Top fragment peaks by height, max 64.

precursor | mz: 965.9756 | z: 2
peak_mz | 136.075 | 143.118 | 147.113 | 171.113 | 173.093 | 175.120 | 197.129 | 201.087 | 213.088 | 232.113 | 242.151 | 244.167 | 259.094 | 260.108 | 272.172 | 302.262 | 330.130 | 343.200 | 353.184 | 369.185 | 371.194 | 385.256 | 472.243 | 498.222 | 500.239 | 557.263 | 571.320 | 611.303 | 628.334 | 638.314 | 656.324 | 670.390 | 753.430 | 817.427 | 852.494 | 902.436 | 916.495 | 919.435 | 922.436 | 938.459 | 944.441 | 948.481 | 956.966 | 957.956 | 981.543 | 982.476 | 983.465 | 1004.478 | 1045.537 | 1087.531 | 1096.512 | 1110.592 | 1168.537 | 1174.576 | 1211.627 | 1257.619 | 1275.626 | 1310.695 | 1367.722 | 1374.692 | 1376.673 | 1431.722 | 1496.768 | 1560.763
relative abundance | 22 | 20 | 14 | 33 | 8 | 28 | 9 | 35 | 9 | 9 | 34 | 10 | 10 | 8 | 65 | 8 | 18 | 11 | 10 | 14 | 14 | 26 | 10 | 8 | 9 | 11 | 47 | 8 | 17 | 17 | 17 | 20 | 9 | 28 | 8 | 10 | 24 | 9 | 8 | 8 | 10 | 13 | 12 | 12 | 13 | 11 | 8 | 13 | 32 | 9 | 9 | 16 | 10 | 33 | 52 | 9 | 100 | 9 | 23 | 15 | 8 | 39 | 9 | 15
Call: GLAEEGVTEEVM(ox)VGELPR
Conf.: 99%
Mods: oxidation on M12
Monoisotopic mass: 1929.9354 Da
Share of listed intensity explained: 77%
Backbone bonds with an ion: 15 of 17
Source protein: Uncharacterized protein (Esi_0079_0059, D7G6N7)
Order not fixed by the main ion series: G1-L2, G14-E15
Interpreted peaks: {"y1 +R": 175.120, "y2 +P": 272.172, "y3 +L": 385.256, "y5 +GE": 571.320, "y6 +V": 670.390, "y7 +M(ox)": 817.427, "y8 +V": 916.495, "y9 +E": 1045.537, "y10 +E": 1174.576, "y11 +T": 1275.626, "y11^2": 638.314, "y12 +V": 1374.692, "y13 +G": 1431.722, "y14 +E": 1560.763, "b2 +GL": 171.113, "b3 +A": 242.151, "b4 +E": 371.194, "b5 +E": 500.239, "b6 +G": 557.263, "b7 +V": 656.324, "y7-CH4SO": 753.430, "y8-CH4SO": 852.494, "y9-CH4SO": 981.543, "y11-CH4SO": 1211.627, "y11-H2O": 1257.619, "y12-CH4SO": 1310.695, "y13-CH4SO": 1367.722, "y14-CH4SO": 1496.768, "b4-H2O": 353.184, "b11-H2O": 1096.512, "a2": 143.118, "a4": 343.200, "a5": 472.243, "a7": 628.334, "parent-H2O^2": 956.966, "int(AE-CO)": 173.093, "int(AE)": 201.087, "int(EE)": 259.094, "int(AEE)": 330.130}

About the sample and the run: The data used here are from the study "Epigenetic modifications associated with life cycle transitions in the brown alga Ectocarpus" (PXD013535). Taxonomy: Ectocarpus siliculosus. Sample conditions: strain: Ec32; material: histones from isolated nuclei; extract: acid-extracted histones, SDS-PAGE gel band, protease digest. Enzymatic digestion was performed using trypsin. Tandem mass spectra were obtained on Q Exactive HF-X by means of HCD fragmentation.